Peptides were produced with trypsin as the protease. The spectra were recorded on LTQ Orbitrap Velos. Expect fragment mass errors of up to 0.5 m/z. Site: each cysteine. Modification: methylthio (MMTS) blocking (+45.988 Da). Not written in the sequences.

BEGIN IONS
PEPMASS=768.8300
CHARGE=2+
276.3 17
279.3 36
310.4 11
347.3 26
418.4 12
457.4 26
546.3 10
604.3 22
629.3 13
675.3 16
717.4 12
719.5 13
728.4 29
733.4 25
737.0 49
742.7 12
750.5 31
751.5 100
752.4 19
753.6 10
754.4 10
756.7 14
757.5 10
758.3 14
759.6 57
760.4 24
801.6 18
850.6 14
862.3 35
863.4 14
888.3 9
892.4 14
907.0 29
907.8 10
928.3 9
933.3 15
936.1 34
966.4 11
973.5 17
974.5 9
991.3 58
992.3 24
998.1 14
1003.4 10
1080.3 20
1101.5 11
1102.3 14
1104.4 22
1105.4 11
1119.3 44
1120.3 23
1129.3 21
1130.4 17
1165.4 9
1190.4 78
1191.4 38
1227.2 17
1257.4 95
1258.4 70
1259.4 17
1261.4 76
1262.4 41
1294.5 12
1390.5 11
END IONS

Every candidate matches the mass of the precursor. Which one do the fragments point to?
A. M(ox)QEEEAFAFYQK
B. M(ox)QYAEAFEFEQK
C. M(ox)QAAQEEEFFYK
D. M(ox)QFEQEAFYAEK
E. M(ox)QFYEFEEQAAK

M(ox)QAAQEEEFFYK, listed as C. Matched b and y ions stand at 5 for A, 4 for B, 18 for C, 6 for D and 8 for E.

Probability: 90%
Fragment matches:
y3+ 457.4
y4+ 604.3
y5+ 733.4
y6+ 862.3
y7+ 991.3
y8+ 1119.3
y9+ 1190.4
y10+ 1261.4
b5+ 546.3
b6+ 675.3
b8+ 933.3
b9+ 1080.3
b10+ 1227.2
b11+ 1390.5
y8-H2O+ 1101.5
y8-NH3+ 1102.3
precursor-H2O++ 759.6
y6+ isotope 863.4
y7+ isotope 992.3
y8+ isotope 1120.3
y9+ isotope 1191.4
y10+ isotope 1262.4